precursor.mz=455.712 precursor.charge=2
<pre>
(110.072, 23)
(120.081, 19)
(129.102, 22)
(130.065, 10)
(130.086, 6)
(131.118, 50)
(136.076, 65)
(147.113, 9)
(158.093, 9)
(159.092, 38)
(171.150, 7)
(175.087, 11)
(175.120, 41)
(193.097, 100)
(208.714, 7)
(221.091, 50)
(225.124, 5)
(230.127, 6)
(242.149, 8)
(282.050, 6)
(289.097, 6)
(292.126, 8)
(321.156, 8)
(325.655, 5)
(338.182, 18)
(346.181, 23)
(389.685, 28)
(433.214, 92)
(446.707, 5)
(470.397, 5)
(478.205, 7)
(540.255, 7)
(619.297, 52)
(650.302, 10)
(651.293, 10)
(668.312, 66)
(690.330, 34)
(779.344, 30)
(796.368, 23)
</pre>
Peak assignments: 175.120 = y1 +R | 346.181 = y4 +GGG | 433.214 = y5 +S | 619.297 = y6 +W | 690.330 = y7 +A | 221.091 = b2 +GY | 292.126 = b3 +A | 478.205 = b4 +W | 158.093 = y1-NH3 | 193.097 = a2 | 446.707 = parent-H2O^2+ | 136.076 = imm Y | 159.092 = imm W
Call: GYAWSGGGR - high, 99%
Chemical formula: C40H55N13O12; Intensity explained: 56%; Bond coverage: 5 of 8; Protein match: Sulfite oxidase, mitochondrial (SUOX, P51687); Protein positions: 447-455; Residues the ladder does not order: G1-Y2

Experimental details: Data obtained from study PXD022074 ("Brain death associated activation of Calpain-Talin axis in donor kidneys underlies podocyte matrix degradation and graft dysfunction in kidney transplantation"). Source species: Homo sapiens. Experimental condition: run type: fraction series; material: kidney cortex biopsy, pooled; fraction: gel slice 12. Digest: trypsin. Measured on Q Exactive HF.